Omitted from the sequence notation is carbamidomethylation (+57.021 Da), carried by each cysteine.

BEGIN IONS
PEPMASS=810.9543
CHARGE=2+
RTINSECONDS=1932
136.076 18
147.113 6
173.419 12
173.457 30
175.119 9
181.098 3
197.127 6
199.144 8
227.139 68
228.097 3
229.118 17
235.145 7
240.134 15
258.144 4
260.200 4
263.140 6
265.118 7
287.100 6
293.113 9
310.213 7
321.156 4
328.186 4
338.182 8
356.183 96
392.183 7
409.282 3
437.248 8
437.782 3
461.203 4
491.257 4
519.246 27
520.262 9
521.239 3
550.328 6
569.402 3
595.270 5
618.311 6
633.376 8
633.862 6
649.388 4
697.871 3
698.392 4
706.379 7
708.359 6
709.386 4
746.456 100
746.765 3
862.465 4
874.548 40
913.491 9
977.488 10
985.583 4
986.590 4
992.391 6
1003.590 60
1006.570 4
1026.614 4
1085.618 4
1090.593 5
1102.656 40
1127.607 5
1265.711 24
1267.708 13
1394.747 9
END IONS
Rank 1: (+27.99)-VVEYVEKPVIVYR
Match confidence: 0.90
Alternative assignments: -
Elemental formula: C77H121N17O21 | Precursor error: +1.1 ppm | Backbone bonds with an ion: 10 of 12 | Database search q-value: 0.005 | Taxon: Fusobacterium nucleatum | Observed mass: 1619.894 Da
Peak identities:
m/z 136.076: imm. Y
m/z 175.119: y(1)
m/z 197.127: internal PV
m/z 199.144: a(2)
m/z 227.139: b(2)
m/z 229.118: internal VE
m/z 235.145: internal YV-CO
m/z 240.134: internal EK-H2O
m/z 258.144: internal EK
m/z 263.140: internal YV
m/z 265.118: internal EY-CO
m/z 293.113: internal EY
m/z 310.213: internal PVI
m/z 321.156: y(2)-NH3
m/z 328.186: a(3)
m/z 338.182: y(2)
m/z 356.183: b(3)
m/z 392.183: internal VEY
m/z 409.282: internal PVIV
m/z 437.248: y(3)
m/z 437.782: y(7)++
m/z 519.246: b(4)
m/z 550.328: y(4)
m/z 618.311: b(5)
m/z 633.376: y(10)++
m/z 633.862: b(11)-NH3++
m/z 746.456: y(6)
m/z 874.548: y(7)
m/z 985.583: y(8)-H2O
m/z 986.590: y(8)-H2O 13C
m/z 1003.590: y(8)
m/z 1085.618: y(9)-NH3
m/z 1102.656: y(9)
m/z 1265.711: y(10)
m/z 1394.747: y(11)

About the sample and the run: The sample material stems from Fusobacterium nucleatum subsp. nucleatum ATCC 23726. Experimental condition: strain: ATCC 23726. The proteins had been digested by trypsin. Spectra from Orbitrap Fusion, fragmentation method HCD.